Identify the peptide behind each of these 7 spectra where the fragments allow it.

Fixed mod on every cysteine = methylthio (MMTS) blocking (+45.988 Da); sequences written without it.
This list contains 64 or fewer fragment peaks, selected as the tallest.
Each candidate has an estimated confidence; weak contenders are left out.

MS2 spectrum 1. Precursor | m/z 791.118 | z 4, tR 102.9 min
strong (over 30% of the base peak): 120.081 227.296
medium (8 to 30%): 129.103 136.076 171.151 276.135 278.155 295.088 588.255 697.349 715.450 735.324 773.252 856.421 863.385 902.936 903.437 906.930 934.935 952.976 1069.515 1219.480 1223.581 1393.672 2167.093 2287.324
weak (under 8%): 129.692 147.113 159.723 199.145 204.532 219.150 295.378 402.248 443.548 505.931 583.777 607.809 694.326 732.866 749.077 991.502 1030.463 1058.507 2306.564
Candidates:
- CPEVLFQPSFVGM[Oxidation]EAAGIHETTYNSIMK (90%)
Fragment matches: immonium F at 120.08, y1-H2O at 129.10, immonium Y at 136.08, y1 at 147.11, y2 at 278.16, b5 at 588.26, y12++ at 697.35, y13++ at 732.87, b6 at 735.32, y7 at 856.42, b7 at 863.39, y17-CH4SO++ at 902.94, y17-CH4SO++ isotope at 903.44, y17++ at 934.94, y10 at 1223.58, y12 at 1393.67

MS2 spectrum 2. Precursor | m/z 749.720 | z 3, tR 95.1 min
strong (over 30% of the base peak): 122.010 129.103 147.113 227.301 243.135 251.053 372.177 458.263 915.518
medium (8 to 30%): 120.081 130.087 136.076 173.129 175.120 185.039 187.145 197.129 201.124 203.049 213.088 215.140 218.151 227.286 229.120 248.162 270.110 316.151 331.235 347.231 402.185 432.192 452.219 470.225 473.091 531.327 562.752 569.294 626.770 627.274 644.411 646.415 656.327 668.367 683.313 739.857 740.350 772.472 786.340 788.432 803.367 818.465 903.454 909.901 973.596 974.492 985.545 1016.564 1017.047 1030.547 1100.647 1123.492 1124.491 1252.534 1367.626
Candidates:
- LEELGNM[Oxidation]LTSLDPGDSIVVTK (99%)
Fragment matches: y1-H2O at 129.10, y1-NH3 at 130.09, y1 at 147.11, a2 at 215.14, b2 at 243.14, y2 at 248.16, internal DPG at 270.11, internal SLD at 316.15, y3 at 347.23, b3 at 372.18, internal LGNM[Oxidation] at 432.19, y9++ at 458.26, internal PGDSI at 470.23, internal PGDSIV at 569.29, y6 at 646.42, b6 at 656.33, b7-NH3 at 786.34, b7 at 803.37, y8 at 818.47, y9 at 915.52, y10 at 1030.55

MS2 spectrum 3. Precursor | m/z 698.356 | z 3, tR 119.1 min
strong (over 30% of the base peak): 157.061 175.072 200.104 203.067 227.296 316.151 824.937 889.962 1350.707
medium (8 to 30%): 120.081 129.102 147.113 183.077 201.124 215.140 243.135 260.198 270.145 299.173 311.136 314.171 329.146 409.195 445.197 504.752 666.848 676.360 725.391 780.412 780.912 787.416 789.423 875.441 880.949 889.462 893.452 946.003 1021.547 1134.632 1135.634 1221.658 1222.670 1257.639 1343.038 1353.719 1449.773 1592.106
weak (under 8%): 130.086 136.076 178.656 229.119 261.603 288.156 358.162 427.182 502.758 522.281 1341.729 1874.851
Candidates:
- SDLEAQVESLKEELLCLK (50%)
- SDLEAQVESLKEELICLK (50%)
Fragment matches, taking the likeliest candidate: y1-H2O at 129.10, y1-NH3 at 130.09, y1 at 147.11, a2 at 175.07, internal AQ at 200.10, internal SL at 201.12, b2 at 203.07, internal LE-CO at 215.14, internal DL at 229.12, internal LE at 243.14, y2 at 260.20, a3 at 288.16, internal AQV at 299.17, internal EAQ-H2O at 311.14, internal LEA at 314.17, b3 at 316.15, internal EAQ at 329.15, internal DLE at 358.16, y3 at 409.20, b4-H2O at 427.18, b4 at 445.20, y8-NH3++ at 502.76, y4 at 522.28, y11-H2O++ at 666.85, y12++ at 725.39, y13-H2O++ at 780.41, y13-NH3++ at 780.91, y13++ at 789.42, y14++ at 824.94, y7-H2O at 875.44, y15-NH3++ at 880.95, y15++ at 889.46, y15++ isotope at 889.96, y7 at 893.45, y16++ at 946.00, y8 at 1021.55, y9 at 1134.63, y9 isotope at 1135.63, y10 at 1221.66, y10 isotope at 1222.67, y11 at 1350.71, y12 at 1449.77

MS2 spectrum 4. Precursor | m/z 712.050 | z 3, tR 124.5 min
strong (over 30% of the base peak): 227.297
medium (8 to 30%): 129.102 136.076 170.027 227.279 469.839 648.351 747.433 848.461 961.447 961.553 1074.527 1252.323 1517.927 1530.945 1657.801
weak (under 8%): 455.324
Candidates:
- LRDGMTATDLVLTVTQMLR (90%)
Fragment matches: y5 at 648.35, y7 at 848.46, b9 at 961.45, y8 at 961.55, b10 at 1074.53

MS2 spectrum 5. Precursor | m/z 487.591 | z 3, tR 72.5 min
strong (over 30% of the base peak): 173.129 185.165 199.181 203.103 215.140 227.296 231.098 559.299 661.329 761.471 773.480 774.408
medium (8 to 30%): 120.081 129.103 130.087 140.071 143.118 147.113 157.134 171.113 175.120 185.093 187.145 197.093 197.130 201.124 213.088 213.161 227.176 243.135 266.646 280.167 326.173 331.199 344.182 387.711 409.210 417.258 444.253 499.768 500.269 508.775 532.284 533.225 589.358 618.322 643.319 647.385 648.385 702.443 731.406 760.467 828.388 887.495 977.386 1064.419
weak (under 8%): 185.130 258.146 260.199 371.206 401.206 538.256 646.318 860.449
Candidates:
- ETLTELIEDNRK (99%)
Fragment matches: y1-H2O at 129.10, y1-NH3 at 130.09, y1 at 147.11, a2 at 203.10, b2-H2O at 213.09, b2 at 231.10, y4++ at 266.65, b3-H2O at 326.17, b3 at 344.18, y6++ at 387.71, y3 at 417.26, y7++ at 444.25, y8-H2O++ at 499.77, y8-H2O++ isotope at 500.27, y8++ at 508.78, y4 at 532.28, y9++ at 559.30, y5-H2O at 643.32, y5 at 661.33, y6 at 774.41, y7 at 887.50

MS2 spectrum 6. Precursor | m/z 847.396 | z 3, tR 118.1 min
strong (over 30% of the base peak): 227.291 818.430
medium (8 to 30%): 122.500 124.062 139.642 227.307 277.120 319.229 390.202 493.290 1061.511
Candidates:
- EFLVNEMLGTTDENEPLQAMMK (60%)
Fragment matches: b2 at 277.12, b3 at 390.20, y7 at 818.43, y9 at 1061.51

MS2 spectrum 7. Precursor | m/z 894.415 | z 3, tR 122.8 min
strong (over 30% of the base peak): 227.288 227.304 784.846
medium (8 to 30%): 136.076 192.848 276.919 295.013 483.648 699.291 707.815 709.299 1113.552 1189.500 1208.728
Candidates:
- WPVGWPIGGYPGPQGPYYCGIGADK (60%)
Fragment matches: immonium Y at 136.08, y13-NH3++ at 699.29, y13++ at 707.82, y7 at 709.30, y15++ at 784.85, b10 at 1113.55, y11 at 1189.50

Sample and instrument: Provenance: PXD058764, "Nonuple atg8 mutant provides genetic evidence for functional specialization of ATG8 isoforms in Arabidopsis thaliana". The sample material stems from Arabidopsis thaliana. Conditions of this sample: strain: Col-0; material: seedlings, 7-day-old; extract: streptavidin pull-down of biotinylated proteins, on-bead trypsin digest. Enzymatic digestion was performed using trypsin. The spectra come from Orbitrap Exploris 480, and fragmentation was by HCD.